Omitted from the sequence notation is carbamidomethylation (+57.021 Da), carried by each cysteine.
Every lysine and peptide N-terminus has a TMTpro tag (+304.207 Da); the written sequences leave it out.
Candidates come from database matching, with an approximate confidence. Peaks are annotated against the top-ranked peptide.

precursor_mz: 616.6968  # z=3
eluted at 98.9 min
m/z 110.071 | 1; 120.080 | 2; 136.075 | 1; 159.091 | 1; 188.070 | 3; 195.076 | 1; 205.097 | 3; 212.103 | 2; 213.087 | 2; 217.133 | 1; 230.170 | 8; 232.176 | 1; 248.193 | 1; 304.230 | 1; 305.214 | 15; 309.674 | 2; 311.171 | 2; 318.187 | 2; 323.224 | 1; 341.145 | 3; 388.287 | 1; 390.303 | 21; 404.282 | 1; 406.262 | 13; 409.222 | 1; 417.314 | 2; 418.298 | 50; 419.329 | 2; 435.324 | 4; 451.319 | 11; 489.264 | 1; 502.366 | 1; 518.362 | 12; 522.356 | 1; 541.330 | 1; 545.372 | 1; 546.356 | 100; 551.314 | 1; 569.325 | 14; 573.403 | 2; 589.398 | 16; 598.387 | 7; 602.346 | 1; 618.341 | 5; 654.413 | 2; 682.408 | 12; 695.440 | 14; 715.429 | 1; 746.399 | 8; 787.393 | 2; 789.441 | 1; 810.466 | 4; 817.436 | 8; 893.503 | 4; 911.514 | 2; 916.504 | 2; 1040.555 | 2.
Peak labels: 305.214 -> cleaved tag, 695.440 -> y3+, 569.325 -> b2+, 406.262 -> b1+, 682.408 -> b3+, 451.319 -> y1+, 598.387 -> y2+, 810.466 -> b4+, 893.503 -> b5-H2O+, 1040.555 -> b6+, 654.413 -> a3+, 120.080 -> immonium F, 911.514 -> b5+, 136.075 -> immonium Y, 551.314 -> b2-H2O+, 541.330 -> a2+
Proposed sequence: TYIQTELPFK 99%
Theoretical neutral mass: 1847.0690 Da
Mass error: -0.2 ppm
Bonds covered: 9 of 9
Precursor neutral mass: 1847.069 Da

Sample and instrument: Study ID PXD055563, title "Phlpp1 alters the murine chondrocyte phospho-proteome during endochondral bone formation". Sample from Mus musculus. The sample: material: chondrocytes; extract: total protein (unenriched); fraction: 12. Proteins were digested with trypsin. Source instrument: Orbitrap Fusion Lumos.